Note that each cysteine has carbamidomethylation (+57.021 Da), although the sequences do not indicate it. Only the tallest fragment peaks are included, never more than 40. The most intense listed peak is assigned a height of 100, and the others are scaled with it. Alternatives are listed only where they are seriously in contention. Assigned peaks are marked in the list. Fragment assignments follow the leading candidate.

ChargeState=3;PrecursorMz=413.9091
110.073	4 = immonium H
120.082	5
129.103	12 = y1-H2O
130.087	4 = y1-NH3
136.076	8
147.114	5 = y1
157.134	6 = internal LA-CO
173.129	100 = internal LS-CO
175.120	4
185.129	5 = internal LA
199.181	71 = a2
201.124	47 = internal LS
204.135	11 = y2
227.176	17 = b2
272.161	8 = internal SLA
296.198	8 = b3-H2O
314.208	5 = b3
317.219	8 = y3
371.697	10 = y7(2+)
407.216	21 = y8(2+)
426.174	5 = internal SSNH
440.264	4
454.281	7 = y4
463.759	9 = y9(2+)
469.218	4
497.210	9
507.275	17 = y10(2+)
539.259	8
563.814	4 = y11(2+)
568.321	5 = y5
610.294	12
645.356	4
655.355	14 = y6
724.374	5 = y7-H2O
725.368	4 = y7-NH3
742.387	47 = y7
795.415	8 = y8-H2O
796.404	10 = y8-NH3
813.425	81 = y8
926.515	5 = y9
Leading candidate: LLSLASSNHLGK (99%)
Modifications: none | Theoretical neutral mass: 1238.6983 Da | Precursor error: +5.8 ppm | Matched intensity: 91% | Cleavages seen: 11 of 11 | Protein match: Eukaryotic translation initiation factor 3 subunit H (EIF3H, O15372) | Taxon: Homo sapiens | Residues the ladder does not order: none

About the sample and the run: This sample is of Homo sapiens origin. Fragmentation mode: HCD.